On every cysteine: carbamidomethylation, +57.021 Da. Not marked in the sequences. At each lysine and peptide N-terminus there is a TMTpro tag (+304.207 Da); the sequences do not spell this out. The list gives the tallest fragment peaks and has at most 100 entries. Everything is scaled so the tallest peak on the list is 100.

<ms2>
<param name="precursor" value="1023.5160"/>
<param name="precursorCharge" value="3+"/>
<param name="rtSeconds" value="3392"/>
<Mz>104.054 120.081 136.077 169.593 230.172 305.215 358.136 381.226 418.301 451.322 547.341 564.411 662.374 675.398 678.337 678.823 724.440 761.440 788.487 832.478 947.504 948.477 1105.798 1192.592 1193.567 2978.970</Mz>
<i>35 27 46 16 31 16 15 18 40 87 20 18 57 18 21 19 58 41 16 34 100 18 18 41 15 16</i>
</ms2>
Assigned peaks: b(6) at 947.504 | y(1) at 451.322 | y(3) at 724.440 | b(3) at 662.374 | immonium Y at 136.077 | b(4) at 761.440 | b(8) at 1192.592 | b(1) at 418.301 | immonium M at 104.054 | b(5) at 832.478 | immonium F at 120.081 | b(2) at 547.341 | y(2) at 564.411 | tag ion at 305.215 | internal NNE at 358.136
Candidate sequences:
1. LEDVADMNYFSVNNEGEICIK: 0.99
Modified residues: only the fixed ones
Chemical formula: C121[13C]14H212N28[15N]4O44S2
Mass error: +4.4 ppm
Share of listed intensity explained: 75%
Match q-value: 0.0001
Protein: Long-chain-fatty-acid--CoA ligase 5 (Acsl5, Q8JZR0)
Residues: 476-496
Species: Mus musculus
Neutral mass: 3067.526 Da
Residues the ladder does not order: M7-N8, Y9-I18

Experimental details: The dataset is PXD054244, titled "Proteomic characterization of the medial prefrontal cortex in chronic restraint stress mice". The sample material stems from Mus musculus. Sample conditions: material: medial prefrontal cortex. Digestion protease: trypsin. Acquisition instrument: Orbitrap Fusion Lumos.